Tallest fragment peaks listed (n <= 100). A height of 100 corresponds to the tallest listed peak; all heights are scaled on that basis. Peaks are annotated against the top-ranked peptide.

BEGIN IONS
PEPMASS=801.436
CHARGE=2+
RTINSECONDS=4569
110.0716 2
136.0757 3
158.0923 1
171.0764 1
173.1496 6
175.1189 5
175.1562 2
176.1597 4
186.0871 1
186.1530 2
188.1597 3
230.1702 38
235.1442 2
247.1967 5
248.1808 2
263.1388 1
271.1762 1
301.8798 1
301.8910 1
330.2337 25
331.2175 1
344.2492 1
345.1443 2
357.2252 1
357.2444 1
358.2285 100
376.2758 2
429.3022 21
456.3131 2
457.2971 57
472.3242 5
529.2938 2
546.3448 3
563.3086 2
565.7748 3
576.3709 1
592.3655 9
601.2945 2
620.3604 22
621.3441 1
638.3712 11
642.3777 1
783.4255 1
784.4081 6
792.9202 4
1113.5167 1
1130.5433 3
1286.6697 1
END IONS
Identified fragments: 175.1189 [y(1)] | 472.3242 [y(4)] | 1130.5433 [b(7)] | 565.7748 [b(7)²⁺] | 601.2945 [b(8)²⁺] | 158.0923 [y(1)-NH3] | 271.1762 [y(2)-NH3] | 1113.5167 [b(7)-NH3] | 792.9202 [p-NH3²⁺] | 230.1702 [cleaved tag]
Potential peptides: {"[TMT6plex]-REEWANDALLR": "probable, 90%"}
Matched intensity: 17% | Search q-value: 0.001 | Residues the ladder does not order: R1-D7

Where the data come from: This sample is of Mus musculus origin. Sample conditions: material: heart; mixed conditions: sexes and strains or genotypes in one TMT set; fraction: 3. The protease here was trypsin. Run on Q Exactive HF, fragmented with HCD.